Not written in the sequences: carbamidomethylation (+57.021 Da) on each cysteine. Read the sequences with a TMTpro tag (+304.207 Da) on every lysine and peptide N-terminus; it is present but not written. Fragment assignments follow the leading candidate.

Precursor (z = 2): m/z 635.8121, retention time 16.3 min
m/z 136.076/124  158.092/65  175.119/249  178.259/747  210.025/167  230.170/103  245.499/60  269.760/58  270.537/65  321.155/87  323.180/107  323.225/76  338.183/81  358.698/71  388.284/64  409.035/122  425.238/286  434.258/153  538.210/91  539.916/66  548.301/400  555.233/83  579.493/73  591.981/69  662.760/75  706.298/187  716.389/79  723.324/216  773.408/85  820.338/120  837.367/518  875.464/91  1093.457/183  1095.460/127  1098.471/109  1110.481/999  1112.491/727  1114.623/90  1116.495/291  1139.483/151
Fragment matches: y1 = 175.12 | y2 = 338.18 | y4 = 555.23 | y6 = 723.32 | y7 = 837.37 | b1 = 434.26 | b2 = 548.30 | b4 = 716.39 | b5 = 773.41 | y1-NH3 = 158.09 | y2-NH3 = 321.16 | y4-NH3 = 538.21 | y6-NH3 = 706.30 | y7-NH3 = 820.34 | Y immonium = 136.08
Suggested sequence: ENPAGCYR [0.99]
Modifications: only the fixed ones
Intensity explained: 34%
Bonds covered: 6 of 7
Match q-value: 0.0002
Neutral mass: 1269.610 Da

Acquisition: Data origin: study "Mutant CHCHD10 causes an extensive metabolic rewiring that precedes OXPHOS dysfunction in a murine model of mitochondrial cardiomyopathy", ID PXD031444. The origin of the sample is Mus musculus. Recorded for this sample: material: heart. Protein digestion was performed with trypsin. Instrument = Orbitrap Fusion Lumos; fragmentation = HCD.